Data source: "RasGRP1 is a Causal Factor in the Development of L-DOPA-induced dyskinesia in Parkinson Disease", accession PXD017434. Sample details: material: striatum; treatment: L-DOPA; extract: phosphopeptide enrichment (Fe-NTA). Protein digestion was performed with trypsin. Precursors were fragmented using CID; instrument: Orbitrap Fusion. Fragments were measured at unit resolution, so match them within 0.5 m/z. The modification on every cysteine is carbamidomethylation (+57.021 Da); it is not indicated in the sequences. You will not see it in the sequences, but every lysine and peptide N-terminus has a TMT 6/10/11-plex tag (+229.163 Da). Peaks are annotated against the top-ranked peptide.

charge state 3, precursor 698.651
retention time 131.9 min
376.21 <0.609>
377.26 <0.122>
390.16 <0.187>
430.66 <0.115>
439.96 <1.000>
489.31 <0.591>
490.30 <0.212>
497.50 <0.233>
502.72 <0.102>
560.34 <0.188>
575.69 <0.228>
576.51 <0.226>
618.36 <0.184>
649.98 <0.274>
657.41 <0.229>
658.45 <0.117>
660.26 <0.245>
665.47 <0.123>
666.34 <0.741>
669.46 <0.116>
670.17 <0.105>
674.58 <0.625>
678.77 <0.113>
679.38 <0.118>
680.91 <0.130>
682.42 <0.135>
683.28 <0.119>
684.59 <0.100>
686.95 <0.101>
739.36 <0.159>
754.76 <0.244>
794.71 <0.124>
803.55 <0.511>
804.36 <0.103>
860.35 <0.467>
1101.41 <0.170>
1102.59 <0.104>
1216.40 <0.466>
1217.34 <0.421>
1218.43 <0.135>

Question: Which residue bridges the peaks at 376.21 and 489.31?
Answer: The spacing comes out at 113.10. That corresponds to leucine or isoleucine (L/I), residue mass 113.08.

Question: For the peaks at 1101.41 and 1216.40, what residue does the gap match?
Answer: The gap is 114.99, which matches aspartate (D), residue mass 115.03.

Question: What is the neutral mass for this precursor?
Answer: By the relation M = (m/z − 1.00728) × 3, M is 2092.931 Da.

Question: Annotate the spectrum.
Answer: y1 376.21, y2 489.31, y3 618.36, y5^2+ 439.96, y6^2+ 497.50, b7 1101.41, b8 1216.40, b9^2+ 657.41, b11^2+ 803.55, b11-H3PO4^2+ 754.76, prec-H3PO4^3+ 666.34, y1 iso1 377.26, y2 iso1 490.30, b7 iso1 1102.59, b8 iso1 1217.34

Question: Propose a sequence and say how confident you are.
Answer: AEEDS[Phospho]MEDPYELK - 0.99

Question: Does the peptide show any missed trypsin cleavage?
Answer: None present.

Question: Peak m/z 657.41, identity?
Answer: m/z 657.41 corresponds to b9^2+, i.e. the first 9 residues (AEEDSMEDP), charge 2+.

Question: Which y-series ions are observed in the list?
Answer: y1, y2, y3, y5 and y6.